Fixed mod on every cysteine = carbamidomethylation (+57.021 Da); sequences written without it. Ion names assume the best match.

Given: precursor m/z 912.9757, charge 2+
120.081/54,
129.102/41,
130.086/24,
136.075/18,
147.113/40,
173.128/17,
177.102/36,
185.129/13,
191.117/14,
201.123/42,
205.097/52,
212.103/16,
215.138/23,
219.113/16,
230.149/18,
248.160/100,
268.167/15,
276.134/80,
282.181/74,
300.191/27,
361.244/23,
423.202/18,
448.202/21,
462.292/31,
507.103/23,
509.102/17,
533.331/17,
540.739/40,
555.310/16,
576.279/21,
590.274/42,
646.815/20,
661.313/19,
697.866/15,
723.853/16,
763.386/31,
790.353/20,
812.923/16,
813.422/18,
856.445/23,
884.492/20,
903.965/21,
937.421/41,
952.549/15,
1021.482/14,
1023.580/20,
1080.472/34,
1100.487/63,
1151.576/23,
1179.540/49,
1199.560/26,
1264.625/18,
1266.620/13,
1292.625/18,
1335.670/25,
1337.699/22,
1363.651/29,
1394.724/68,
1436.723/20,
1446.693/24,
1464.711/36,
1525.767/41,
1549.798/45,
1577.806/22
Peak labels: none
Sequences that fit: no confident match

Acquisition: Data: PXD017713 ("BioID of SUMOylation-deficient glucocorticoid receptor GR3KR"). Origin (species): Homo sapiens. Conditions of this sample: strain: Flp-In 293 T-REx; material: cells; genotype: BirA*-GR3KR SUMOylation-deficient glucocorticoid receptor (K277,293,703R), tetracycline-inducible; treatment: vehicle (ethanol); time: 6 h; extract: Strep-Tactin biotin pull-down. The peptides come from proteins digested with trypsin. The instrument in this experiment was LTQ Orbitrap Elite; ions were fragmented by HCD.